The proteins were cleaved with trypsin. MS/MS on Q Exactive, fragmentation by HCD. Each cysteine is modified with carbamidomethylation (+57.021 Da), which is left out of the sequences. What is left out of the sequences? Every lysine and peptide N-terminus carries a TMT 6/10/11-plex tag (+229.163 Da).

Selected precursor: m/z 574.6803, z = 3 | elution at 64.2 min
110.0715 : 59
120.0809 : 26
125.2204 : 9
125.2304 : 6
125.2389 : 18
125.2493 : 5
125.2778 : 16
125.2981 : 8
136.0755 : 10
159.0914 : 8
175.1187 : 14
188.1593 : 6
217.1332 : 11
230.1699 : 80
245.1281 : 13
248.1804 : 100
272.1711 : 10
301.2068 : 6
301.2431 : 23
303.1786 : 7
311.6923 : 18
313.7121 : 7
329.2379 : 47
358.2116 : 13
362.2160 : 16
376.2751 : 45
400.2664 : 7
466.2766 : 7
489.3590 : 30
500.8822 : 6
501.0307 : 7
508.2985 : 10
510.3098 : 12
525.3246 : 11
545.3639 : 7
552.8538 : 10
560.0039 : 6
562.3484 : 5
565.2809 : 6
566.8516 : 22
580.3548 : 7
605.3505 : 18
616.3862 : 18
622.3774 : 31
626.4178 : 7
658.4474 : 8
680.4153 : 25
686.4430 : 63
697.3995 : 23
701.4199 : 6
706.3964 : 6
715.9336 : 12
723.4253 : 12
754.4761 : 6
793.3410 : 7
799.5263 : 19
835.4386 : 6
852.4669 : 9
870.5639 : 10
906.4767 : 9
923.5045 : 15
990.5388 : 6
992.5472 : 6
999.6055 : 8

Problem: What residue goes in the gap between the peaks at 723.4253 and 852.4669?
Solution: Measured gap 129.0416 versus residue mass 129.0426: a match to glutamate (E).

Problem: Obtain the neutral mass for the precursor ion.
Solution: The neutral mass is 1721.019 Da, from (m/z − 1.00728) × 3.

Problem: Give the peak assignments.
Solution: 175.12 y1, 272.17 y2, 525.32 y4, 622.38 y5, 311.69 y5++, 723.43 y6, 362.22 y6++, 852.47 y7, 923.50 y8, 697.40 y12++, 329.24 b1, 686.44 b4, 799.53 b5, 870.56 b6, 999.61 b7, 508.30 y4-NH3, 605.35 y5-NH3, 303.18 y5-NH3++, 706.40 y6-NH3, 835.44 y7-NH3, 906.48 y8-NH3, 301.24 a1, 545.36 a3, 658.45 a4, 358.21 int PFL, 120.08 Imm-F, 230.17 intact tag

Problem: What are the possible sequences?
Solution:
* VPFLLAETPPRPR, probability 0.99

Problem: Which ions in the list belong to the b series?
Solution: b1, b4, b5, b6 and b7.

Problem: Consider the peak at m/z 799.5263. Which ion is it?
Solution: It is b5 at m/z 799.5263: the first 5 residues (VPFLL), charge 1+.